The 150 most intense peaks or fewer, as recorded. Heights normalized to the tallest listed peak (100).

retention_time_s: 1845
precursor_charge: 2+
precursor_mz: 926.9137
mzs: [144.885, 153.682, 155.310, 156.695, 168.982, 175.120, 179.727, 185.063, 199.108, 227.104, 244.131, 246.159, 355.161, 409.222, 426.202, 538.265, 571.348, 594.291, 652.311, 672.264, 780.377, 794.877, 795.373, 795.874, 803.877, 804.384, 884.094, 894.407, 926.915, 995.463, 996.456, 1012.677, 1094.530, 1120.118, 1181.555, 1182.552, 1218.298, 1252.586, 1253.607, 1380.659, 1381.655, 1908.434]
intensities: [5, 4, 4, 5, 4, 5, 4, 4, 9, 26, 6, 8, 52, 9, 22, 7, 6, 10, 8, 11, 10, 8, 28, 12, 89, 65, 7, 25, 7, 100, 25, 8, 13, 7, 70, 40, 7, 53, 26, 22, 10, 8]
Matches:
1. MDPEQASVTNQNEYAR | 99%
Mods: none | Precursor mass error: +3.8 ppm | Cleavages seen: 13 of 15 | Species: Homo sapiens | Neutral mass: 1851.813 Da
Fragment matches:
y1 175.120
int(PE-CO) 199.108
int(PE) 227.104
y2 246.159
int(PEQ) 355.161
y3 409.222
int(PEQA) 426.202
y4 538.265
y5 652.311
b6 672.264
y6 780.377
y14-H2O++ 794.877
y14-NH3++ 795.373
y14-NH3++ isotope 795.874
y14++ 803.877
y14++ isotope 804.384
y7 894.407
precursor++ 926.915
y8 995.463
y9 1094.530
y10 1181.555
y10 isotope 1182.552
y11 1252.586
y12 1380.659
y12 isotope 1381.655

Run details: The analysed material came from Homo sapiens. Which fragmentation method? HCD.